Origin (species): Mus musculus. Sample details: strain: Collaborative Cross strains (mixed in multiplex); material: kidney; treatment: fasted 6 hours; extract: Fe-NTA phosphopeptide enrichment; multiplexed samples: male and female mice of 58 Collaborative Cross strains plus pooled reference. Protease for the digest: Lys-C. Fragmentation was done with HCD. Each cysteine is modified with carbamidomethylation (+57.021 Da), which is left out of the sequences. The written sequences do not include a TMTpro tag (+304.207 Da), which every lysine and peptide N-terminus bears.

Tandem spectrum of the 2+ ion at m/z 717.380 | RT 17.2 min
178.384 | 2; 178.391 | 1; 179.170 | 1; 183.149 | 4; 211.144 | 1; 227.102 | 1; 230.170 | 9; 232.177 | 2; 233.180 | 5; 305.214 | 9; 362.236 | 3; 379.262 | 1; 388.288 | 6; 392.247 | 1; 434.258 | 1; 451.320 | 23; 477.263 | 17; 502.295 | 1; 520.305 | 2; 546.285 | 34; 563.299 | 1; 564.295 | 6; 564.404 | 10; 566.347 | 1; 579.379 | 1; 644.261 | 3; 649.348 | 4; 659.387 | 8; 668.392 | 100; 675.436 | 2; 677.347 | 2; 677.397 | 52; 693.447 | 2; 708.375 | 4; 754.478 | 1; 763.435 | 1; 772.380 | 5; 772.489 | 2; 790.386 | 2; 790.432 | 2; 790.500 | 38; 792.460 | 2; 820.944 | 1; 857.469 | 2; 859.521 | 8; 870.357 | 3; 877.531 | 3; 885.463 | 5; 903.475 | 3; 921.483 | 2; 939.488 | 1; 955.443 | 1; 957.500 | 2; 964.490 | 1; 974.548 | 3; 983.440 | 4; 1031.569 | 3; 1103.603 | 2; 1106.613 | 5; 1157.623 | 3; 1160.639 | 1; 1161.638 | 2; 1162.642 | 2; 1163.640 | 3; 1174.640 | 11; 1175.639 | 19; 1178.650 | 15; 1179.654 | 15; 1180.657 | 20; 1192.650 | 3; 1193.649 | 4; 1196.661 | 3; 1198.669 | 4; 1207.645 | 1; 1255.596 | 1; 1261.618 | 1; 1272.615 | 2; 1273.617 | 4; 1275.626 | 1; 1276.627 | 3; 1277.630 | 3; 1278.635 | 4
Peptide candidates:
1. GDS(ph)PELK, 99%
Formula: C47[13C]14H103N10[15N]4O22P; Theoretical neutral mass: 1432.7460 Da; Explained intensity: 51%; Cleavages seen: 6 of 6; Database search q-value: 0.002; Protein: Disabled homolog 2-interacting protein (Dab2ip, Q3UHC7); Location: 976-982; Taxon: Mus musculus; Observed mass: 1432.745 Da; Order not fixed by the main ion series: none
Explained peaks: int. PE (227.102), whole tag (305.214), b1 (362.236), y1 (451.320), b2 (477.263), b3-H3PO4 (546.285), y2 (564.404), b3 (644.261), p-H3PO4 2+ (668.392), y3-H2O (675.436), y3 (693.447), p-H2O 2+ (708.375), b5-H3PO4 (772.380), y4-H2O (772.489), y4 (790.500), y5-H3PO4 (859.521), b5 (870.357), b6-H3PO4 (885.463), y5-H2O (939.488), a6 (955.443), y5 (957.500), y6-H3PO4 (974.548), b6 (983.440)